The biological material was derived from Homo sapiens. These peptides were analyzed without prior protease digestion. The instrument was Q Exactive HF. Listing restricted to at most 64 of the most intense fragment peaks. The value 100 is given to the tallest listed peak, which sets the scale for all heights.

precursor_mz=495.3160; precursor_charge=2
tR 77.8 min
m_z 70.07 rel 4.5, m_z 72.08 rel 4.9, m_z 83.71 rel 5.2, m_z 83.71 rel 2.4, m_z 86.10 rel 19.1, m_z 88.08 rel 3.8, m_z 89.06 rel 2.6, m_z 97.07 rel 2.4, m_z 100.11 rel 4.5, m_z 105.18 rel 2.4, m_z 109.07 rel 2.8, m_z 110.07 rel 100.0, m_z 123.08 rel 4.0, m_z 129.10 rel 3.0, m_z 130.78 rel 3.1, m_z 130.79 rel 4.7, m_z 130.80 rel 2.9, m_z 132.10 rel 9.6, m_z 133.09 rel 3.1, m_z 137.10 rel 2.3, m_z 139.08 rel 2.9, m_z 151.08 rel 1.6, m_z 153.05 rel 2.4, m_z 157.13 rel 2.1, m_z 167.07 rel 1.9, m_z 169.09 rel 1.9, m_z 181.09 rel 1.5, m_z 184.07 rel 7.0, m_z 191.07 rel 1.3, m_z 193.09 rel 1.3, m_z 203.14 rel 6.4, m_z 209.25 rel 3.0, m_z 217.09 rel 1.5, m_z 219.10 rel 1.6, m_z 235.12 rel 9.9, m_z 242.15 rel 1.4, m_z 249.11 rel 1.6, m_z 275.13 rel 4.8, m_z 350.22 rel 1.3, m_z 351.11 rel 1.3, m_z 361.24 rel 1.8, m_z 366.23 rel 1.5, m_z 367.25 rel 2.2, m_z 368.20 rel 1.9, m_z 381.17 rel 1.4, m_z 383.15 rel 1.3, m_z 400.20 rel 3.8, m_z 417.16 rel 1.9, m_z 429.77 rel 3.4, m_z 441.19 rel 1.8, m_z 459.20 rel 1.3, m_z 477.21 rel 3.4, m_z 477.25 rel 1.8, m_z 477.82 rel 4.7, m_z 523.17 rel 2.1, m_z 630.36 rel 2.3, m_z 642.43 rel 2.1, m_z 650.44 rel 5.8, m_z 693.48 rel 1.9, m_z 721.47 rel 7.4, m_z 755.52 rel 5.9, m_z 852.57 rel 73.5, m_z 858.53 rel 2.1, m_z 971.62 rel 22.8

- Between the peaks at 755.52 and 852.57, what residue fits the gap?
  The two peaks differ by 97.05; this matches proline (P), residue mass 97.05.

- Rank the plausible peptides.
  HPIRLGLAL (0.99)

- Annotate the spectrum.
  70.07 → immonium P
86.10 → immonium L/I
110.07 → immonium H
132.10 → y(1)
203.14 → y(2)
235.12 → b(2)
242.15 → internal-GLA
367.25 → internal-PIR
429.77 → b(8)(2+)
642.43 → y(6)
650.44 → internal-PIRLGL
755.52 → y(7)
852.57 → y(8)
858.53 → b(8)

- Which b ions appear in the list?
  b2 and b8.

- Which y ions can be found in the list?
  y1, y2, y6, y7 and y8.

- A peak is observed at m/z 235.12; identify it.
  The ion at m/z 235.12 is b(2), corresponding to the first 2 residues (HP), charge 1+.